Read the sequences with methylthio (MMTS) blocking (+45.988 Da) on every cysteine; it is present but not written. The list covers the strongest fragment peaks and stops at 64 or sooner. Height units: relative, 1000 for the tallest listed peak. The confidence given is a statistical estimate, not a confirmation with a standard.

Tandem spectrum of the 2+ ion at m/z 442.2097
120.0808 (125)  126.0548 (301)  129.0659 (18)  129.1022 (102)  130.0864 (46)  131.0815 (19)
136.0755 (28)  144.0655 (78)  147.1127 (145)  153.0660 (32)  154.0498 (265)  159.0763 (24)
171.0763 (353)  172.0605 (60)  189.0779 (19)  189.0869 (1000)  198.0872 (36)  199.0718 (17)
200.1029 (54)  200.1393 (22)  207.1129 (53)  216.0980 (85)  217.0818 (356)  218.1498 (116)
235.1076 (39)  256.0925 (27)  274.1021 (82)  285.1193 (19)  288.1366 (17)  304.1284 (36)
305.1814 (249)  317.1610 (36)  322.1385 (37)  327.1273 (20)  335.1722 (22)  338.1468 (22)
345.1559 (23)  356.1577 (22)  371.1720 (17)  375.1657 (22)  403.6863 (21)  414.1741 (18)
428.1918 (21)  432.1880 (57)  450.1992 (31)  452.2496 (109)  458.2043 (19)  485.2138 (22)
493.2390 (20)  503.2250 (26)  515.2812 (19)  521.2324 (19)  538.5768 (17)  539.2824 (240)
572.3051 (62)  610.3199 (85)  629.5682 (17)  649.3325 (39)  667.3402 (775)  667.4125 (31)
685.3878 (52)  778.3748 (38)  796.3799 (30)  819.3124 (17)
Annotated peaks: 147.1127 (y1+ +K), 218.1498 (y2+ +A), 305.1814 (y3+ +S), 452.2496 (y4+ +F), 539.2824 (y5+ +S), 610.3199 (y6+ +A), 667.3402 (y7+ +G), 796.3799 (y8+ +E), 217.0818 (b2+ +SE), 274.1021 (b3+ +G), 129.1022 (y1-H2O+), 130.0864 (y1-NH3+), 200.1393 (y2-H2O+), 649.3325 (y7-H2O+), 778.3748 (y8-H2O+), 199.0718 (b2-H2O+), 256.0925 (b3-H2O+), 327.1273 (b4-H2O+), 189.0869 (a2+), 129.0659 (int(GA)), 131.0815 (int(AS-CO)), 159.0763 (int(AS)), 198.0872 (int(GAS-H2O)), 207.1129 (int(SF-CO)), 216.0980 (int(GAS)), 235.1076 (int(SF)), 304.1284 (int(SFS-H2O)), 322.1385 (int(SFS)), 120.0808 (immonium F)
Best hit: SEGASFSAK, probability 99%
Formula: C37H58N10O15
Cleavages seen: 8 of 8
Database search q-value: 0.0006
Neutral mass: 882.405 Da
Termini: one end was not made by the enzyme
Order taken from the database: none

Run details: Sample origin: Marchantia polymorpha. enzyme=trypsin. Fragment spectra were generated by HCD and measured on Orbitrap Exploris 480.